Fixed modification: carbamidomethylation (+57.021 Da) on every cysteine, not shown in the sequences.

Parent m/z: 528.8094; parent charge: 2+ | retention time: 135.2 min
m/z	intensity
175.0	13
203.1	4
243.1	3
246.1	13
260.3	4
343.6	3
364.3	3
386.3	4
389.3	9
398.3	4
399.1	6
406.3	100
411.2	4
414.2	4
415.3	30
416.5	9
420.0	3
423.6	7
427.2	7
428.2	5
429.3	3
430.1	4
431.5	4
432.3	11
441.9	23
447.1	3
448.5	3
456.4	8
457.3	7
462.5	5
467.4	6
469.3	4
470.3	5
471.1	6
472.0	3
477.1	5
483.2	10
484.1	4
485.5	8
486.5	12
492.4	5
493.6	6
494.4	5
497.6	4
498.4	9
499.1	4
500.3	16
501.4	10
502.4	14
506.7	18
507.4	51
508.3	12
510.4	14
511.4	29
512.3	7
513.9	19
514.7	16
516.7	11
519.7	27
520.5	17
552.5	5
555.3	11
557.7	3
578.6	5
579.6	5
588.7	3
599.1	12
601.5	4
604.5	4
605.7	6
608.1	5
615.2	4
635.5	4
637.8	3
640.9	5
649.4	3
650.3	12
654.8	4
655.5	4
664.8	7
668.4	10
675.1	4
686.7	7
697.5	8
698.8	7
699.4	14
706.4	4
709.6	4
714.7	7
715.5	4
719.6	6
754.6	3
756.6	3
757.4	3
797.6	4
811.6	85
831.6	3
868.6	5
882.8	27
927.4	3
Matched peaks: 260.3 (y2 +LK); 389.3 (y3 +E); 502.4 (y4 +L); 811.6 (y7 +PLV); 406.3 (y7^2); 441.9 (y8^2 +A); 175.0 (b1 +(+43.01)-M); 246.1 (b2 +A); 456.4 (b4 +PL); 555.3 (b5 +V); 668.4 (b6 +L); 697.5 (y6-NH3); 519.7 (parent-H2O^2)
Best match: (+43.01)-MAPLVLELK [very likely]
Molecular formula: C48H85N11O13S | Intensity explained: 33% | Protein: UDP-N-acetylglucosamine 2-epimerase (mnaA, P39131) | Position in protein: 19-27 | Taxon: Bacillus subtilis | Neutral mass: 1055.604 Da

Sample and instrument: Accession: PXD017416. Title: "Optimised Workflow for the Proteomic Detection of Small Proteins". The sample analysed here came from Bacillus subtilis subsp. subtilis str. 168. Conditions of this sample: strain: 168 trp+; material: cells; extract: Lys-C digest; method: LTQ Orbitrap Elite, CID. Dissociation method: CID. The fragment scans are low resolution (about ±0.5 m/z).